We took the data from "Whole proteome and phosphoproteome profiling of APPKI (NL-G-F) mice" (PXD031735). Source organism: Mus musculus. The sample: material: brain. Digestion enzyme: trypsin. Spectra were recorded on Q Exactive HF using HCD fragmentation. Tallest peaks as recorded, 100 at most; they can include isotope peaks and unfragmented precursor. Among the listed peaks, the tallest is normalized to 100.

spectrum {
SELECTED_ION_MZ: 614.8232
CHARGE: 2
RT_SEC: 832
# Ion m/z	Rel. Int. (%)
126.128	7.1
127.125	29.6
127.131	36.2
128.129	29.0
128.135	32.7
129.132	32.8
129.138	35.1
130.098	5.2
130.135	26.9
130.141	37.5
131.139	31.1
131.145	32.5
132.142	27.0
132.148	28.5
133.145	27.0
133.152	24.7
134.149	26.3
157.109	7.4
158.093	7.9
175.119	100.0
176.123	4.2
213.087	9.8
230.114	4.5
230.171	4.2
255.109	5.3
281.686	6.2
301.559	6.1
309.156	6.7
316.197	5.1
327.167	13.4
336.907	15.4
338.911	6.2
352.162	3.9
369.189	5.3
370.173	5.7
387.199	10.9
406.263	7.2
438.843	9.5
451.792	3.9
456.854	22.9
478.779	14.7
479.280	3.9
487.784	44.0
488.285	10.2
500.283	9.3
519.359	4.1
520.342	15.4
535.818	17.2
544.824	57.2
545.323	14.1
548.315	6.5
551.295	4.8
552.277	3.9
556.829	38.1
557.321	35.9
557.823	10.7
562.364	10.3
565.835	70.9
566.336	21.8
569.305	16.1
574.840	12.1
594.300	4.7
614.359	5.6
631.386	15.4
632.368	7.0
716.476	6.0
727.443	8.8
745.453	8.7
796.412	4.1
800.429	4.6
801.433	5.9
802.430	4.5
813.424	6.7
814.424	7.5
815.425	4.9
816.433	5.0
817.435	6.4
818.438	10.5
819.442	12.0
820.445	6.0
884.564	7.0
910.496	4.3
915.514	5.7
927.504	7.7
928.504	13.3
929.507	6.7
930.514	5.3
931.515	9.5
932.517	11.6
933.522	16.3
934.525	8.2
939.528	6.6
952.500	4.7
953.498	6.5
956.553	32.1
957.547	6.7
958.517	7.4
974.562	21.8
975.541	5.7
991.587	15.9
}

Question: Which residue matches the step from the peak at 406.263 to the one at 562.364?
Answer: A residue mass of 156.101, that of arginine (R), matches the observed gap of 156.101.

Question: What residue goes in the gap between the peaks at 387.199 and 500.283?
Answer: The residue matching the gap of 113.084 is leucine or isoleucine (L/I), residue mass 113.084.

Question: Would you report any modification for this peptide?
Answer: Yes. Mods: a TMTpro tag on the N-terminus and phosphorylation on S3.

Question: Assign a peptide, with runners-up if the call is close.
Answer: [TMTpro]-TRS[Phospho]LPDR
ID confidence: almost certain
Other contenders: none

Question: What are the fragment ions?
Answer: 175.119 y1, 565.835 p-H3PO4^2, 130.141 reporter, 127.131 reporter, 129.138 reporter, 129.132 reporter, 128.135 reporter, 131.145 reporter, 956.553 b6-H3PO4, 131.139 reporter, 127.125 reporter, 128.129 reporter, 132.148 reporter, 133.145 reporter, 132.142 reporter, 130.135 reporter, 134.149 reporter, 133.152 reporter, 566.336 p-H3PO4^2 isotope, 569.305 y5-H3PO4, 631.386 b3-H3PO4, 478.779 b6-H3PO4^2, 387.199 y3, 562.364 b2, 500.283 y4, 158.093 y1-NH3, 157.109 y1-H2O, 406.263 b1, 126.128 reporter, 370.173 y3-NH3, 369.189 y3-H2O, 176.123 y1 isotope, 479.280 b6-H3PO4^2 isotope

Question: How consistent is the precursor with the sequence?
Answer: Compared with the calculated m/z (614.8221), the error amounts to +1.7 ppm.

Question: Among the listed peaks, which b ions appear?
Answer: b1 and b2.